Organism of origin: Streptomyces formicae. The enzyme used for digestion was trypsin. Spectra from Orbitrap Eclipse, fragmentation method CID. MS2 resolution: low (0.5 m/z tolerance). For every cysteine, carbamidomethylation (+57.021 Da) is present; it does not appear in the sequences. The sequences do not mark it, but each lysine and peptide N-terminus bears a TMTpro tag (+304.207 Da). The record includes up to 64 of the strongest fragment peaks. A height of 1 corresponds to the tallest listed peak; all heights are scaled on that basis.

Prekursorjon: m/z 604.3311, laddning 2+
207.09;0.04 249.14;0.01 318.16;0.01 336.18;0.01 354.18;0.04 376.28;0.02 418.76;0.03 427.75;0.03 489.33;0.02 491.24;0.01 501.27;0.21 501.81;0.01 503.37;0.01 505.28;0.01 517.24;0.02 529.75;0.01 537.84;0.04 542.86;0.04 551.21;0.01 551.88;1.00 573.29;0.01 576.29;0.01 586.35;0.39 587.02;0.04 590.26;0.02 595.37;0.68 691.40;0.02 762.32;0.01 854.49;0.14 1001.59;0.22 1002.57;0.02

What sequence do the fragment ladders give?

At charge 2+, a precursor m/z of 604.3311 gives a neutral mass of 1206.648 Da.

b ions: N-terminus first, starting mass one proton (1.007):
b1 376.28: +375.27 = A with the terminal +304.21
b2 489.33: +113.05 = L/I
b3 590.26: +100.93 = T
b4 691.40: +101.14 = T
b5 854.49: +163.09 = Y
b6 1001.59: +147.10 = F
Final b -> MH+ less water: 188.05 = perhaps G + M, or S + T (order unknown)

Putting the steps together: ALTTYF[188.05]. This is not a full sequence. Leu and Ile weigh the same, so both are written L.

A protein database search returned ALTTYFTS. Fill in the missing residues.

TS weighs 188.080, for the gap of 188.05.
Calculated mass 1206.646 Da; observed 1206.648 Da.

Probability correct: 99%
Assignments: y2 = 207.09, y3 = 354.18, b1 = 376.28, b2 = 489.33, b3 = 590.26, precursor-H2O++ = 595.37, b4 = 691.40, b5 = 854.49, b6 = 1001.59, b6 isotope = 1002.57